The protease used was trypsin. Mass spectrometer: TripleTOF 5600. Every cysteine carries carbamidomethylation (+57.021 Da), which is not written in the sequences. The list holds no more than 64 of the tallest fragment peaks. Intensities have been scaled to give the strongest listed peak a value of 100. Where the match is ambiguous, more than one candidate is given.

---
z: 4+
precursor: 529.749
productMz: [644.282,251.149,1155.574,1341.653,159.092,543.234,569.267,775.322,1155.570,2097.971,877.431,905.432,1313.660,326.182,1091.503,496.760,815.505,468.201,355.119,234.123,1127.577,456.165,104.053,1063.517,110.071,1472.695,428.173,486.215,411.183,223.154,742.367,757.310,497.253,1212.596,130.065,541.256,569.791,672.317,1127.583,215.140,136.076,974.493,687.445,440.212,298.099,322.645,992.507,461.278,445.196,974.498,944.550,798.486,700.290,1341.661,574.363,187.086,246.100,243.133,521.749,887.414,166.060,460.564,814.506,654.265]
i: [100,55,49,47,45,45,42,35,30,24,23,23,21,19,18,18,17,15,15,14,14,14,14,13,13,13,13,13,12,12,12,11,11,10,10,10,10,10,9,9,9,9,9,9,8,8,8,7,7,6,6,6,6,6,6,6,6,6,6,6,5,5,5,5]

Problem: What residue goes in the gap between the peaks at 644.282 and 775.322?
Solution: The match is methionine (M): gap 131.040, residue mass 131.040.

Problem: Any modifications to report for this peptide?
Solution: Negative.

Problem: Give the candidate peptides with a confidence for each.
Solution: LHCAGRPLSYWMTGCHLG
Probability correct: 99%

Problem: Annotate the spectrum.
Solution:
mz,ion
104.05,M immonium
110.07,H immonium
136.08,Y immonium
159.09,W immonium
223.15,a2+
251.15,b2+
298.10,HC internal
322.65,y6++
326.18,y3+
355.12,GCH internal
411.18,b3+
445.20,CAGR internal
456.17,TGCH internal
468.20,y4-H2O+
486.22,y4+
496.76,b9++
543.23,y5+
569.27,y15+++
644.28,y6+
757.31,y7-H2O+
775.32,y7+
974.50,b9-H2O+
992.51,b9+
1127.58,a10+
1155.57,b10+
1313.66,a11+
1341.65,b11+
1472.70,b12+

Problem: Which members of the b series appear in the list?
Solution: b2, b3, b9, b10, b11 and b12.

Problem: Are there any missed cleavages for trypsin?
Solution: Zero.

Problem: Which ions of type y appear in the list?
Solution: y3, y4, y5, y6, y7 and y15.